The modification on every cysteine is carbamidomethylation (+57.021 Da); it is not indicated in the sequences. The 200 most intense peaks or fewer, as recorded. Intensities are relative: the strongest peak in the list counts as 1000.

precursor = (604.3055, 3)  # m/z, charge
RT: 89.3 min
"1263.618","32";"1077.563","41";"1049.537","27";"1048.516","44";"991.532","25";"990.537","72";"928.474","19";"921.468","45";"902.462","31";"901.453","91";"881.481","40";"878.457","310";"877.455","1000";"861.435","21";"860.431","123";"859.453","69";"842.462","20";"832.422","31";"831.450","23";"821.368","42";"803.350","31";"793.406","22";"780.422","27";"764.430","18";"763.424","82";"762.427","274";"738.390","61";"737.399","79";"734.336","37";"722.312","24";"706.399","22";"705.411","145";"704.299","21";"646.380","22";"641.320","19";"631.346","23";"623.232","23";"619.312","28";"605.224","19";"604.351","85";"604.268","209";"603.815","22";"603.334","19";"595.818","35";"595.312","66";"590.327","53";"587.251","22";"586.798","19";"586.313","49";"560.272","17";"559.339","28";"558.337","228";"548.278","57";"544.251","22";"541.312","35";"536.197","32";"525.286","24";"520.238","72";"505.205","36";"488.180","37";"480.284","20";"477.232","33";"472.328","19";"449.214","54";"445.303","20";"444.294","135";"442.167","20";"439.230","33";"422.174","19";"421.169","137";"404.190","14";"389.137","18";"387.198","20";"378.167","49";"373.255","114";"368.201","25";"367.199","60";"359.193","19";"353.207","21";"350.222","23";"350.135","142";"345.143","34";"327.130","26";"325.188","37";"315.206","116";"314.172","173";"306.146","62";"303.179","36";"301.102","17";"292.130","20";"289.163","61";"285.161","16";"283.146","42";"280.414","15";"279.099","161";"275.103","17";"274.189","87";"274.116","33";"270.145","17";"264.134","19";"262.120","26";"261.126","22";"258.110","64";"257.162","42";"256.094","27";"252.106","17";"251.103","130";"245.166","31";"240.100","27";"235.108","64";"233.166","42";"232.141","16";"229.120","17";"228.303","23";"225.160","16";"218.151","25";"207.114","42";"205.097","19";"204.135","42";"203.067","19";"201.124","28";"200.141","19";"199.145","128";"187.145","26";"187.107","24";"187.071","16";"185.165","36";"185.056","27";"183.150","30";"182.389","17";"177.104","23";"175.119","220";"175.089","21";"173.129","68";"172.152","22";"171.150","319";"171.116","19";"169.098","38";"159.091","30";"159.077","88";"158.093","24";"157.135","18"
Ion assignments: 175.119 y1, 274.189 y2, 373.255 y3, 444.294 y4, 558.337 y5, 705.411 y6, 353.207 y6^2, 762.427 y7, 877.455 y8, 439.230 y8^2, 990.537 y9, 1077.563 y10, 199.145 b2, 314.172 b3, 477.232 b4, 548.278 b5, 619.312 b6, 734.336 b7, 821.368 b8, 158.093 y1-17, 257.162 y2-17, 541.312 y5-17, 860.431 y8-17, 803.350 b8-18, 171.150 a2, 159.077 int AD-28, 173.129 int SI-28, 177.104 int GF-28, 185.056 int DS-18, 187.071 int AD, 201.124 int SI, 203.067 int DS, 205.097 int GF, 207.114 int YA-28, 229.120 int IN(deam), 235.108 int YA, 251.103 int DY-28, 258.110 int AAD, 262.120 int FN, 279.099 int DY, 306.146 int YAA, 345.143 int AADS, 350.135 int DYA, 378.167 int VDY, 421.169 int DYAA, 172.152 a2+i, 252.106 int DY-28+i, 422.174 int DYAA+i, 559.339 y5+i, 763.424 y7+i, 764.430 y7+2i, 861.435 y8-17+i, 878.457 y8+i, 991.532 y9+i
Ranked matches:
1. VVDYAADSIN(deam)GFNAVVR, very high, 99%
Modified residues: deamidation on N10; Precursor mass error: +2.7 ppm; Cleavages seen: 15 of 16; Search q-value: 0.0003; Species: Bombyx mori; Order not fixed by the main ion series: none

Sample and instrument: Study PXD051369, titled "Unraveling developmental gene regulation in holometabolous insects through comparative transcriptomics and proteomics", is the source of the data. The sample material stems from Bombyx mori. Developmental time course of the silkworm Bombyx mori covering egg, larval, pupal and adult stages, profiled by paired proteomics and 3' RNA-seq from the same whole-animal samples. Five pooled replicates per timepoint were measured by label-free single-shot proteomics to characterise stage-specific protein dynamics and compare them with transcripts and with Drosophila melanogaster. Experimental condition: material: whole animal; time: pupa, day 3 post-pupation; stage: pupa. The sample was digested using trypsin. Recorded with HCD fragmentation (instrument: Orbitrap Exploris 480).